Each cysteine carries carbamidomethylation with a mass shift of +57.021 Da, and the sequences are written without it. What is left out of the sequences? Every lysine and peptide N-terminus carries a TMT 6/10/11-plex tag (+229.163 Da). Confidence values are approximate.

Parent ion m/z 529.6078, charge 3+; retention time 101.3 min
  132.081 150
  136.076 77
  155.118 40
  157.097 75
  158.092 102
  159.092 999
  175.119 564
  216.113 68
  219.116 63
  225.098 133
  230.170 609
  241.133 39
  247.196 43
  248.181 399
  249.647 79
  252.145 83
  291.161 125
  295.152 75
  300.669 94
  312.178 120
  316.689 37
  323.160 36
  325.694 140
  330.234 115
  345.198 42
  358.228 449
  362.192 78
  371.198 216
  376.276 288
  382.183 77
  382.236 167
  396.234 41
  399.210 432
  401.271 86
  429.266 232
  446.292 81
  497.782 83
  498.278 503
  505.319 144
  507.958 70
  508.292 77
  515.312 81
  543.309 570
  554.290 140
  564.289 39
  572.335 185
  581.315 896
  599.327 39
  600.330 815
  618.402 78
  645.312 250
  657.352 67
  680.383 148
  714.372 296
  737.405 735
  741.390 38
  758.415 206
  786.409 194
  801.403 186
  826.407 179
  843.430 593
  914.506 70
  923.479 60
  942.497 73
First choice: QANGWGVM(ox)VSHR
Confidence: near certain
Modifications: oxidation on M8; Mass error: +1.8 ppm; Intensity explained: 75%; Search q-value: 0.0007; From protein: Alpha-enolase (ENO1, P06733); Precursor neutral mass: 1585.802 Da; Termini: one end was not made by the enzyme; Stretches of unproven order: none
Marked peaks:
m/z 157.097: internal-GV
m/z 158.092: y1-NH3
m/z 159.092: imm(W)
m/z 175.119: y1
m/z 225.098: internal-SH
m/z 230.170: whole tag
m/z 291.161: y5-CH4SO^2+
m/z 295.152: y2-NH3
m/z 312.178: y2
m/z 323.160: y5^2+
m/z 330.234: a1
m/z 358.228: b1
m/z 382.183: y3-NH3
m/z 399.210: y3
m/z 401.271: a2
m/z 429.266: b2
m/z 498.278: y4
m/z 515.312: a3
m/z 543.309: b3
m/z 572.335: a4
m/z 581.315: y5-CH4SO
m/z 600.330: b4
m/z 645.312: y5
m/z 680.383: y6-CH4SO
m/z 737.405: y7-CH4SO
m/z 758.415: a5
m/z 786.409: b5
m/z 801.403: y7
m/z 826.407: b6-NH3
m/z 843.430: b6
m/z 914.506: a7
m/z 923.479: y8-CH4SO
m/z 942.497: b7

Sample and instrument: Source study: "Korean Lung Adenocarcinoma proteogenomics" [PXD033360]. Sample source (organism): Homo sapiens. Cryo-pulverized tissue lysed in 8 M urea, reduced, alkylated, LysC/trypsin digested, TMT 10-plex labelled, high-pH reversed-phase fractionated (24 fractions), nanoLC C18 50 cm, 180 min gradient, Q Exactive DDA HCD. Enzymatic digestion was performed using trypsin. How were the spectra acquired? On Q Exactive, using HCD.